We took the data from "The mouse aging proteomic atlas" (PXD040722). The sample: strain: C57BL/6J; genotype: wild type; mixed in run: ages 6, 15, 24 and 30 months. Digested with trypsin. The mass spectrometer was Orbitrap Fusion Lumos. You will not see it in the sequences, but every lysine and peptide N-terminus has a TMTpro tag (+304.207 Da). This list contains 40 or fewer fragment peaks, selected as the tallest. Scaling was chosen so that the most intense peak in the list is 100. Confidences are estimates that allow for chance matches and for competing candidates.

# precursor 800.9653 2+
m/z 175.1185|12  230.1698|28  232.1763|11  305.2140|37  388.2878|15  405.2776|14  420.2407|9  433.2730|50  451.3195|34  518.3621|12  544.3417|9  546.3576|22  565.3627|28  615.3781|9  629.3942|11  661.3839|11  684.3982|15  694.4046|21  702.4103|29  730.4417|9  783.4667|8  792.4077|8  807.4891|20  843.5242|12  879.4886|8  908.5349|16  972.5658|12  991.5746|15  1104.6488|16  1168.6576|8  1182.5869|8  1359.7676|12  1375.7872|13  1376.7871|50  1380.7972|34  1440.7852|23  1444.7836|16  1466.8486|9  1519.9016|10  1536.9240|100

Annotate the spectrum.
- y1 +K, 451.3195
- y2 +N, 565.3627
- y3 +E, 694.4046
- y4 +L, 807.4891
- y5 +T, 908.5349
- y7 +LM(+15.99), 1168.6576
- b1 +Q, 433.2730
- b2 +L, 546.3576
- y6-CH4SO, 991.5746
- b3-CH4SO, 629.3942
- b4-CH4SO, 730.4417
- b5-CH4SO, 843.5242
- b6-CH4SO, 972.5658
- a1, 405.2776
- a2, 518.3621
- intact tag, 305.2140

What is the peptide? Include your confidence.
QLM(+15.99)TLENK (prob. 0.99)

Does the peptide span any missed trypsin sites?
No site was missed.